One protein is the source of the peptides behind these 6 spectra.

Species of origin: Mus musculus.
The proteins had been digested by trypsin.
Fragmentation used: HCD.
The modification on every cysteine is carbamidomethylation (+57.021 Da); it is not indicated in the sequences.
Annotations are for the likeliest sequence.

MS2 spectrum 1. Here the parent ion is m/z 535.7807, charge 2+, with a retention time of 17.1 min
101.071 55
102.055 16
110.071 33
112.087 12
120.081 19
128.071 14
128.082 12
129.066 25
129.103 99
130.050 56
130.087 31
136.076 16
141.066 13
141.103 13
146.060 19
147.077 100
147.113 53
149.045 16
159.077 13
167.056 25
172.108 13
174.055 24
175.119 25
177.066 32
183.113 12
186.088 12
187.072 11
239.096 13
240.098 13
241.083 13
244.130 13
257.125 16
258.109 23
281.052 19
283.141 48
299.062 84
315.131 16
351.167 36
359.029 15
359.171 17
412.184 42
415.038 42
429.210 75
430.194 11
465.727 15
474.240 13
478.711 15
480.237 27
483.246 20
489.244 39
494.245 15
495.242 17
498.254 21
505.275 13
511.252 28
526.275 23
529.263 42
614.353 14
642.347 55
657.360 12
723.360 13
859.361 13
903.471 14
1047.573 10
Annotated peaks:
  147.077 y1
  429.210 y4
  130.050 y1-17
  101.071 imm(Q)
  642.347 b6
  283.141 int. PGQ
  529.263 b5
  412.184 b4-18
  511.252 b5-18
  129.066 y1-18
  258.109 y2-17
  257.125 y2-18
  315.131 y3-17
  614.353 a6
  159.077 a2
  187.072 b2
  430.194 b4
Hits:
1) ADDKVLPGQQ | fairly high

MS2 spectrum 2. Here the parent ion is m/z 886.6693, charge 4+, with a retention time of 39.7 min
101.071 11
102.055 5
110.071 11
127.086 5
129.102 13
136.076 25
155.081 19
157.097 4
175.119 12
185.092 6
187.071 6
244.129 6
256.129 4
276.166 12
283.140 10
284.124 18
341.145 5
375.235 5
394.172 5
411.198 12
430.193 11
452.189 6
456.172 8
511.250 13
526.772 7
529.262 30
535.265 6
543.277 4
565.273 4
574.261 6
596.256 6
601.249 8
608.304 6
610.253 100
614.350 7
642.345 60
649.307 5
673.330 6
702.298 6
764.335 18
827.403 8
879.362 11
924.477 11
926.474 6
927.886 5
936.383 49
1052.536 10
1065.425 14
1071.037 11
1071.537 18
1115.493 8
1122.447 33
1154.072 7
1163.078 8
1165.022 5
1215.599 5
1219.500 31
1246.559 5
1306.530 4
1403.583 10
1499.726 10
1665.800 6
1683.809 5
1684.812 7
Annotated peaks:
  610.253 y11^2+
  642.345 b6
  936.383 y8
  1122.447 y10
  1219.500 y11
  529.262 b5
  136.076 imm(Y)
  155.081 int. PG
  284.124 int. PGE
  764.335 y6
  1071.537 b19^2+ isotope
  1065.425 y9
  511.250 b5-18
  411.198 int. PGQQ
  276.166 y2
  175.119 y1
  430.193 b4
  879.362 y7
  924.477 b9
  110.071 imm(H)
  101.071 imm(Q)
  1071.037 b19^2+
  1052.536 b10
  283.140 int. PGQ
  1403.583 y13
  601.249 y11-18^2+
  1115.493 y20^2+
  1163.078 b21^2+
  456.172 int. PGEGD
  1154.072 b21-18^2+
  526.772 b10^2+
  614.350 a6
  608.304 b11^2+
  187.071 b2
  244.129 int. DK
  535.265 y4
  574.261 int. PGQQY
  673.330 int. PGQQYV
  702.298 y13^2+
  452.189 int. HANE
  185.092 int. PS
  341.145 int. NEP
  375.235 y3
  1215.599 b11
  927.886 y17^2+
  102.055 imm(E)
  127.086 int. PG-28
  649.307 y5
  1246.559 y22^2+
  1165.022 y21^2+
  1306.530 y12
  256.129 b5-18^2+
  157.097 int. PS-28
Hits:
1) ADDKVLPGQQYVYVLHANEPSPGEGDS[+27.9949]NCVTR | fairly high

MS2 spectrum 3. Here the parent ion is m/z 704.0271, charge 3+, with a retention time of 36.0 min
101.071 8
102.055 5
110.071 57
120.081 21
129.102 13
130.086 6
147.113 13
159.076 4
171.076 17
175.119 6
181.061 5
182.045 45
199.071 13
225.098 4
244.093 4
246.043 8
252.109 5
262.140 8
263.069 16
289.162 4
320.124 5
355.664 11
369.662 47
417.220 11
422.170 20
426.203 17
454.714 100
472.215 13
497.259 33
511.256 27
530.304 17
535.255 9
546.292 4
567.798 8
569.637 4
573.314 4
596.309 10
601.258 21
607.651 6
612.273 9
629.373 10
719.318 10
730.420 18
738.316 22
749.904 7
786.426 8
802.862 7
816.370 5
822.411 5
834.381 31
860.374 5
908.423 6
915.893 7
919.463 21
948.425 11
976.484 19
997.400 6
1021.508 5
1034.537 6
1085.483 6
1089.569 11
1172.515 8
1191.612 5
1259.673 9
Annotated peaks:
  454.714 b8^2+
  110.071 imm(H)
  369.662 b6^2+
  834.381 b7-17
  511.256 b9^2+
  738.316 b6
  601.258 b5
  919.463 y9
  976.484 y10
  426.203 b7^2+
  472.215 b4
  1089.569 y11
  596.309 b11^2+
  612.273 y6
  1259.673 y13
  567.798 b10^2+
  749.904 b14^2+
  908.423 b8
  102.055 imm(E)
  1191.612 b11
  1021.508 b9
  822.411 y8
Hits:
1) RAEDEHLGILGPPIHANVGD | high

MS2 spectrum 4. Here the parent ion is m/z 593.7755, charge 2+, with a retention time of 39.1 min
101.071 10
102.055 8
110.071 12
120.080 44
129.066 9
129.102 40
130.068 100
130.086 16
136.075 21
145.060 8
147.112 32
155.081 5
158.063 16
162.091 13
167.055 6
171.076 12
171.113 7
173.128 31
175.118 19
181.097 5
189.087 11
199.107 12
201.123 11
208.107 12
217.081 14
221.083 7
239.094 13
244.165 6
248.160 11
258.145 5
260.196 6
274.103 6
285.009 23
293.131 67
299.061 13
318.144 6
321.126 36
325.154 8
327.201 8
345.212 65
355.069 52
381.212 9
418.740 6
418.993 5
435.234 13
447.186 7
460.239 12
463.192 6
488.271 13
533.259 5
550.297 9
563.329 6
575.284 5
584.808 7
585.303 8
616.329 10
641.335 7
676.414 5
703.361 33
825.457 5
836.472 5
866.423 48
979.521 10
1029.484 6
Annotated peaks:
  130.068 a1
  293.131 a2
  345.212 y3
  866.423 y8
  129.102 y1-18
  321.126 b2
  703.361 y7
  147.112 y1
  136.075 imm(Y)
  130.086 y1-17
  158.063 b1
  199.107 int. PT
  460.239 y4
  248.160 y2
  616.329 y6
  327.201 y3-18
  145.060 int. SG
  171.113 int. PT-28
  1029.484 y9
  181.097 int. PT-18
Hits:
1) [+26.0157]-MYYSGVDPTK | fairly high

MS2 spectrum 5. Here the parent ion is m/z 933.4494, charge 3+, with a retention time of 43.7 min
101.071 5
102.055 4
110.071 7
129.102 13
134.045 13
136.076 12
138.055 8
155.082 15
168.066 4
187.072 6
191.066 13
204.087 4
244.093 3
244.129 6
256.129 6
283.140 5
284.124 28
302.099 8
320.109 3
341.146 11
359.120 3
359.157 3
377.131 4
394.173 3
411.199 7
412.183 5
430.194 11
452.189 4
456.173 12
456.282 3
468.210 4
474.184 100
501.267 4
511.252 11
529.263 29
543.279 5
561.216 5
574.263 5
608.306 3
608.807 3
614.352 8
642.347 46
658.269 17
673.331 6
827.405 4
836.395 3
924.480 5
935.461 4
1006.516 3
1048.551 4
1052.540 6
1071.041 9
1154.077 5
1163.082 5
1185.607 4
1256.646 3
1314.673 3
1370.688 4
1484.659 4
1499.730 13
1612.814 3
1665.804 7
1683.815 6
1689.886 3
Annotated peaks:
  474.184 y5
  642.347 b6
  529.263 b5
  284.124 int. PGE
  658.269 y7
  155.082 int. PG
  134.045 y1
  191.066 y2
  456.173 y5-18
  136.076 imm(Y)
  511.252 b5-18
  430.194 b4
  341.146 int. NEP
  1071.041 b19^2+
  302.099 b3
  614.352 a6
  110.071 imm(H)
  411.199 int. PGQQ
  673.331 int. PGQQYV
  244.129 int. DK
  256.129 b5-18^2+
  1052.540 b10
  187.072 b2
  561.216 y6
  924.480 b9
  1163.082 b21^2+
  1154.077 b21-18^2+
  283.140 int. PGQ
  574.263 int. PGQQY
  412.183 b4-18
  101.071 imm(Q)
  377.131 y4
  468.210 int. PSPGE
  501.267 a5
  102.055 imm(E)
  452.189 int. HANE
  1484.659 y14
  359.120 y4-18
  456.282 int. DKVL
  359.157 int. DDK
  244.093 int. NE
  320.109 y3
  1689.886 b15
  608.807 b11^2+ isotope
  608.306 b11^2+
  1314.673 b12
  1006.516 b18^2+
Hits:
1) ADDKVLPGQQYVYVLHANEPSPGEGD | high

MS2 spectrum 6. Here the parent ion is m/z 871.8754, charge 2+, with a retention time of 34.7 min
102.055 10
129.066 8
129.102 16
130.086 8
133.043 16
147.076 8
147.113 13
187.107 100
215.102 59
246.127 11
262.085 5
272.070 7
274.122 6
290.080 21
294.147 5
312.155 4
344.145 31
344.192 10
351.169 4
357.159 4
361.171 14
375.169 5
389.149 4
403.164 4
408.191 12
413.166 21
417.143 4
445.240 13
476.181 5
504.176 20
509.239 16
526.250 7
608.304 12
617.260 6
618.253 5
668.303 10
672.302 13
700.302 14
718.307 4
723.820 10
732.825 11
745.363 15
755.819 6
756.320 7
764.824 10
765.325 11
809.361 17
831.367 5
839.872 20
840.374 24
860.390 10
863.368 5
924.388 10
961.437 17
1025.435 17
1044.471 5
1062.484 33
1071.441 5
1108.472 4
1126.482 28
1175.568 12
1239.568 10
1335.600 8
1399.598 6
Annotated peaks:
  187.107 a2
  215.102 b2
  1062.484 y10-64
  344.145 b3
  1126.482 y10
  840.374 p-64^2+ isotope
  290.080 int. EC
  504.176 b4
  839.872 p-64^2+
  961.437 y9-64
  809.361 y7
  1025.435 y9
  133.043 imm(C(cam))
  129.102 y1-18
  509.239 y5
  745.363 y7-64
  700.302 y12^2+
  147.113 y1
  672.302 y6
  445.240 y5-64
  408.191 y4
  1175.568 y11-64
  608.304 y6-64
  732.825 y13-64^2+
  246.127 int. CL-28
  765.325 y13^2+ isotope
  1239.568 y11
  764.824 y13^2+
  344.192 y4-64
  102.055 imm(E)
  668.303 y12-64^2+
  860.390 y8-64
  924.388 y8
  1335.600 y12-64
  130.086 y1-17
  756.320 y13-18^2+ isotope
  272.070 int. EC-18
  755.819 y13-18^2+
  1399.598 y12
  274.122 int. CL
  617.260 b5
  375.169 int. CLT
  262.085 int. GGM[+15.9949]
  294.147 y2
  1071.441 b9
  476.181 a4
  351.169 y3
  357.159 int. CLT-18
  389.149 int. VEC
  1108.472 y10-18
  718.307 b6
  403.164 int. ECL
Hits:
1) DVECLTTDHYTGGM[+15.9949]K | high

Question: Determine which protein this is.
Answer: Ceruloplasmin (Cp, Q61147).

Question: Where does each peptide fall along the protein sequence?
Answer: ADDKVLPGQQ (145-154), ADDKVLPGQQYVYVLHANEPSPGEGD (145-170), ADDKVLPGQQYVYVLHANEPSPGEGDSNCVTR (145-176), MYYSGVDPTK (533-542), DVECLTTDHYTGGMK (691-705), RAEDEHLGILGPPIHANVGD (794-813).

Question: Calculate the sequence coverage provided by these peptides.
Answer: 7% of the sequence (77 out of 1061 residues).